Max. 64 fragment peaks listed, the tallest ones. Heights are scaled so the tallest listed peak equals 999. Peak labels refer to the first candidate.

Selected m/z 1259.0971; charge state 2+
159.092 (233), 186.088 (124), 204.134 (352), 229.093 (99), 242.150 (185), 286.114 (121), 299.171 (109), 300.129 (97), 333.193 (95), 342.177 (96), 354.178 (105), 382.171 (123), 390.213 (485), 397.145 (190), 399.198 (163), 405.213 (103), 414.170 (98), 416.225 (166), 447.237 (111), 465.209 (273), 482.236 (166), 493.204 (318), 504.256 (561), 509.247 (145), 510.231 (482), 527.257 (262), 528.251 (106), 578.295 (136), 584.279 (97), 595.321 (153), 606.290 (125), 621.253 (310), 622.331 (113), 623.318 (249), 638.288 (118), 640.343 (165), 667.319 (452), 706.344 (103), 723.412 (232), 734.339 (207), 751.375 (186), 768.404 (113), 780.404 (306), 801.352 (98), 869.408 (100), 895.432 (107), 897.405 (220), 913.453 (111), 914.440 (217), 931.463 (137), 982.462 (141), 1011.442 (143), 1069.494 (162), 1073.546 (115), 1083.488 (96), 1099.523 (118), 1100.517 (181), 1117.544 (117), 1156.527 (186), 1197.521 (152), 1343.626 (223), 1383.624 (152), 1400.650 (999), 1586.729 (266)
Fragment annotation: nothing assigned
Rank 1: unidentified

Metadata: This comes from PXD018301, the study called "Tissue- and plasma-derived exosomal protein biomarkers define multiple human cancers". Species listed for the study: Homo sapiens and Mus musculus. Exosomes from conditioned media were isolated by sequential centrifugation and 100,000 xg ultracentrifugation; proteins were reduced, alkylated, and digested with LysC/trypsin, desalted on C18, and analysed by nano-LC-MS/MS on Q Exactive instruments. Sample conditions: strain: AsPC-1 (pancreatic cancer cell line); material: exosomes from cell culture supernatant; extract: sequential ultracentrifugation, tryptic digest. Digestion of the proteins employed trypsin. The data were collected using HCD fragmentation.